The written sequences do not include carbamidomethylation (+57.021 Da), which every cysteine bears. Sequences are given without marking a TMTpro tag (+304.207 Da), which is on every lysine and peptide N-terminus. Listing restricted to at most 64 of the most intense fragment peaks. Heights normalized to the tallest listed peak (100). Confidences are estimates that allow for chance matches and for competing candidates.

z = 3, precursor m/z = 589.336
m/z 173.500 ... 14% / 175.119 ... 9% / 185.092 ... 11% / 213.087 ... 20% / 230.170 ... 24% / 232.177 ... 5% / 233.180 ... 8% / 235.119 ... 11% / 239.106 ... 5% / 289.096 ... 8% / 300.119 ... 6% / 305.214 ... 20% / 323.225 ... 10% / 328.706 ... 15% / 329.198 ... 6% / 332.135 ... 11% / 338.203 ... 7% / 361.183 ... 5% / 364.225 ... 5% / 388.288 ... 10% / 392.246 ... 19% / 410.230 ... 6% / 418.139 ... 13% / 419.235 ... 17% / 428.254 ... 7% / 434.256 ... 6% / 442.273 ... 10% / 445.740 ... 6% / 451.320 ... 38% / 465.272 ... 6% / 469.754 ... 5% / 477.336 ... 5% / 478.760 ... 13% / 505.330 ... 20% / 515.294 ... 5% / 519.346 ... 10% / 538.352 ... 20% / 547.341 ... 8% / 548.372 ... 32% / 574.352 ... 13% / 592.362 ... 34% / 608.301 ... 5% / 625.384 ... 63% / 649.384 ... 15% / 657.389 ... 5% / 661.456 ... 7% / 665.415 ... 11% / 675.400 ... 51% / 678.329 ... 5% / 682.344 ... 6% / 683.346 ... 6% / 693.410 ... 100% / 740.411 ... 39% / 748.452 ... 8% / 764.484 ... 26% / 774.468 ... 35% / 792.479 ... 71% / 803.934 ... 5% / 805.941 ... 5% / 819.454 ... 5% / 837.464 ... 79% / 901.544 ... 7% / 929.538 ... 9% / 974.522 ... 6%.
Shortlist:
#1 SLSTVHPDSSK, 0.99
Mods: only the fixed ones
Calculated mass: 1764.9867 Da
Backbone bonds with an ion: 10 of 10
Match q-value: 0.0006
Protein: Sideroflexin 4 (Predicted) (Sfxn4, A6JIB0)
Organism: Rattus norvegicus
Precursor neutral mass: 1764.986 Da
Order not shown by the fragments: none
Fragment assignments: 451.320: y_1, 538.352: y_2, 625.384: y_3, 740.411: y_4, 837.464: y_5, 419.235: y_5^2, 974.522: y_6, 392.246: b_1, 505.330: b_2, 592.362: b_3, 693.410: b_4, 792.479: b_5, 929.538: b_6, 465.272: b_6^2, 819.454: y_5-H2O, 410.230: y_5-H2O^2, 478.760: y_6-H2O^2, 574.352: b_3-H2O, 675.400: b_4-H2O, 774.468: b_5-H2O, 477.336: a_2, 665.415: a_4, 764.484: a_5, 901.544: a_6, 185.092: PD-CO internal, 213.087: PD internal, 235.119: HP internal, 300.119: PDS internal, 305.214: tag ion

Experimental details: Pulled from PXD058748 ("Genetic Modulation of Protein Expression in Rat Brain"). The biological source of the sample is Rattus norvegicus. Enzymatic digestion was performed using trypsin. Measured on Orbitrap Fusion (HCD).